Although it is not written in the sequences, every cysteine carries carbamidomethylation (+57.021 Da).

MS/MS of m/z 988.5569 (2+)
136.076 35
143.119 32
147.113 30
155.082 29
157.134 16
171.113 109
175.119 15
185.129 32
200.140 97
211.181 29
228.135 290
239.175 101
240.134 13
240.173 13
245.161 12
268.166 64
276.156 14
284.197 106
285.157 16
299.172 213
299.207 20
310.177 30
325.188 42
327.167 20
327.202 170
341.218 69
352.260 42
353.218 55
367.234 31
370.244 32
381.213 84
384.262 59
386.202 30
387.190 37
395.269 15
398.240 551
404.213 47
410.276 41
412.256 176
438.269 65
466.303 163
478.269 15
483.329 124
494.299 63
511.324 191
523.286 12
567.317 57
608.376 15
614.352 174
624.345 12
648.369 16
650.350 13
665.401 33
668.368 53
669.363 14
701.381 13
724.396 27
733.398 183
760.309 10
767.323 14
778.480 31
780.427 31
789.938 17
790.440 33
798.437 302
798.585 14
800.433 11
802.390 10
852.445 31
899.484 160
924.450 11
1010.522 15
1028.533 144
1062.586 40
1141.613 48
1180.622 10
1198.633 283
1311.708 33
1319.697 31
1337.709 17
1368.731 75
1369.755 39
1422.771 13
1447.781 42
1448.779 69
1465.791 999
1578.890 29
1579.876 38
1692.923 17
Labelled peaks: 147.113 y1 +K | 276.156 y2 +E | 404.213 y3 +Q | 614.352 y5 +PI | 701.381 y6 +S | 798.437 y7 +P | 899.484 y8 +T | 1028.533 y9 +E | 1141.613 y10 +I | 1198.633 y11 +G | 1311.708 y12 +L | 1368.731 y13 +G | 1465.791 y14 +P | 733.398 y14²⁺ | 1578.890 y15 +L | 789.938 y15²⁺ | 1692.923 y16 +N | 171.113 b2 +VA | 284.197 b3 +I | 398.240 b4 +N | 511.324 b5 +L | 608.376 b6 +P | 665.401 b7 +G | 778.480 b8 +L | 386.202 y3-H2O | 387.190 y3-NH3 | 780.427 y7-H2O | 1010.522 y9-H2O | 1180.622 y11-H2O | 1447.781 y14-H2O | 1448.779 y14-NH3 | 724.396 y14-H2O²⁺ | 381.213 b4-NH3 | 494.299 b5-NH3 | 648.369 b7-NH3 | 143.119 a2 | 370.244 a4 | 483.329 a5 | 155.082 int. PG | 157.134 int. AI-CO | 185.129 int. AI | 200.140 int. IN-CO | 228.135 int. IN | 268.166 int. LPG | 299.172 int. AIN | 325.188 int. NLP | 341.218 int. INL | 412.256 int. AINL | 438.269 int. INLP | 523.286 int. PSPIQ | 567.317 int. PGLGIE
Peptide: VAINLPGLGIETPSPIQEK, confident, 99%
Formula: C89H150N22O28
Error: +0.1 ppm
Cleavages seen: 16 of 18
From protein: DEAD/DEAH box helicase domain protein (Pden_1743, A1B2U6)
Order not fixed by the main ion series: V1-A2, P15-I16

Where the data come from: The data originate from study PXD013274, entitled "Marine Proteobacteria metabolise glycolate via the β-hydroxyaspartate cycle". Origin (species): Paracoccus denitrificans PD1222. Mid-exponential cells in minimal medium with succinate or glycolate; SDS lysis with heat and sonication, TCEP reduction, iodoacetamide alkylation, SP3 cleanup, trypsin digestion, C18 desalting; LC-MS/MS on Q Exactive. The sample: strain: PD1222; material: cells; time: mid-exponential phase; extract: SDS lysate, tryptic peptides (SP3). Cleavage enzyme: trypsin. The instrument was Q Exactive.